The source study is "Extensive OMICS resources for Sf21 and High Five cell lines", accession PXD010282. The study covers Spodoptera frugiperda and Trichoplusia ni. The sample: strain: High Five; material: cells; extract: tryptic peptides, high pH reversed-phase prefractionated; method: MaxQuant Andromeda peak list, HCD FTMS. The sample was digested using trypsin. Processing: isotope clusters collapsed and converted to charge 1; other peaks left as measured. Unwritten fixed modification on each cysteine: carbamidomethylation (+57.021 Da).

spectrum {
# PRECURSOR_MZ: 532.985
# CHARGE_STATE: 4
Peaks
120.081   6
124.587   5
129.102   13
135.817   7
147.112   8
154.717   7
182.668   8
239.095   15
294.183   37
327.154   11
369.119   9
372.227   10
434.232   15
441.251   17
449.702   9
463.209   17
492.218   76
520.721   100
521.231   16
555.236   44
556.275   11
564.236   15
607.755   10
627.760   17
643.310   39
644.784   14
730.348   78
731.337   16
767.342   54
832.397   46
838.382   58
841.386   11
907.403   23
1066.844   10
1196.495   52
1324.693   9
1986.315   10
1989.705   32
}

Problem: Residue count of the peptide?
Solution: Length: 19 residues.

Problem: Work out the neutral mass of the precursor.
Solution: 2127.911 Da, which is the difference m/z − 1.00728 multiplied by 4.

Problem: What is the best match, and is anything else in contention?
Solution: REETHNASDSSGQSSDFFK - very strong, 99%

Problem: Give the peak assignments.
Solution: {"120.081": "imm F", "129.102": "y1-18", "147.112": "y1", "294.183": "y2", "327.154": "b5^2", "441.251": "y3", "449.702": "y8-17^2", "463.209": "b8^2", "520.721": "b9^2", "555.236": "b10-18^2", "556.275": "y4", "564.236": "b10^2", "607.755": "b11^2", "627.760": "b12-17^2", "643.310": "y5", "730.348": "y6", "767.342": "b6", "838.382": "b7", "841.386": "y7-17", "907.403": "b8-18", "1196.495": "b11-18"}

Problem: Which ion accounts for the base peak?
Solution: The ion at m/z 520.721 is b9^2, corresponding to the first 9 residues (REETHNASD), charge 2+.

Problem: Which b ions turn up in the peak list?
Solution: b5, b6, b7, b8, b9, b10 and b11.

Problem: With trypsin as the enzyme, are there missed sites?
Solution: 1; cleavage was missed after R1.

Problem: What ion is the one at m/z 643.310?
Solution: You are looking at y5 at m/z 643.310, which corresponds to the last 5 residues (SDFFK), charge 1+.